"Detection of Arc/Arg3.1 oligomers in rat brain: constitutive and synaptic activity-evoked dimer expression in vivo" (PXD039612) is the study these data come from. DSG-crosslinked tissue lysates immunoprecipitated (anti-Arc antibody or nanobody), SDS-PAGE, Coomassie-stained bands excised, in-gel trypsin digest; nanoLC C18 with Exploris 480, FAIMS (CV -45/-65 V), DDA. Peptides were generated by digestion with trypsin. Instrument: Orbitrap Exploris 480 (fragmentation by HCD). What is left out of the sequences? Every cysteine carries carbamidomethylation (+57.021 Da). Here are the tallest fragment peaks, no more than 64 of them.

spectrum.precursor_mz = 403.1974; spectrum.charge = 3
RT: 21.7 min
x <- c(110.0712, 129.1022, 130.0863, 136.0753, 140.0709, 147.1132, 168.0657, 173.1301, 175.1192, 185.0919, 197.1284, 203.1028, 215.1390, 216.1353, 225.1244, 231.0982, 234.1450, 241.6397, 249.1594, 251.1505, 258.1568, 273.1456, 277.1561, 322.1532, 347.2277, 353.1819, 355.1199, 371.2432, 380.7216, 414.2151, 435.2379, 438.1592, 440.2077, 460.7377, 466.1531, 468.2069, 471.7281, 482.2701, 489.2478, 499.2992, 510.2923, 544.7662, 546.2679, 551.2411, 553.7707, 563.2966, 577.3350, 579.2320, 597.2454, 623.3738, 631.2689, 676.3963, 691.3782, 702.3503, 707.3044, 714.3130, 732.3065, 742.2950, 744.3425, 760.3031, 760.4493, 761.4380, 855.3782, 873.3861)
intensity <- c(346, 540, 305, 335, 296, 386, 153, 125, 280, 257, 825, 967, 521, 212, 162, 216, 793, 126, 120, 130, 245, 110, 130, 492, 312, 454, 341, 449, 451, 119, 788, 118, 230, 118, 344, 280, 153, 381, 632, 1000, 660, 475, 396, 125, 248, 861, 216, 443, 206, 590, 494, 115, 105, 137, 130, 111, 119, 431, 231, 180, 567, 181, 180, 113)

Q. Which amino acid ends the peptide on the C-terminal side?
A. It is lysine (K).

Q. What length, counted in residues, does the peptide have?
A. The peptide is 10 residues long.

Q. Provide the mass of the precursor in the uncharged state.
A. Neutral mass = 3 × (m/z − 1.00728) = 1206.570 Da.

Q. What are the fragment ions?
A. 110.0712 [immonium H], 129.1022 [y1-H2O], 130.0863 [y1-NH3], 136.0753 [immonium Y], 147.1132 [y1], 203.1028 [a2], 216.1353 [y2-H2O], 231.0982 [b2], 234.1450 [y2], 347.2277 [y3], 355.1199 [internal-GCH], 380.7216 [y6²⁺], 414.2151 [internal-HLY], 460.7377 [y7²⁺], 489.2478 [y8²⁺], 510.2923 [y4], 544.7662 [y9-H2O²⁺], 553.7707 [y9²⁺], 623.3738 [y5]

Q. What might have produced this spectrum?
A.
- TEGCHLYLSK (high, 99%)

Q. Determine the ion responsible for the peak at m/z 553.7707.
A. mz=553.7707; ion=y9²⁺; description=the last 9 residues (EGCHLYLSK), charge 2+

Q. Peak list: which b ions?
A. b2.

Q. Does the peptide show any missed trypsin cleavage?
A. It has none.

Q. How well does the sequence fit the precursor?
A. Since the calculated m/z is 403.1974, the error works out to +0.1 ppm.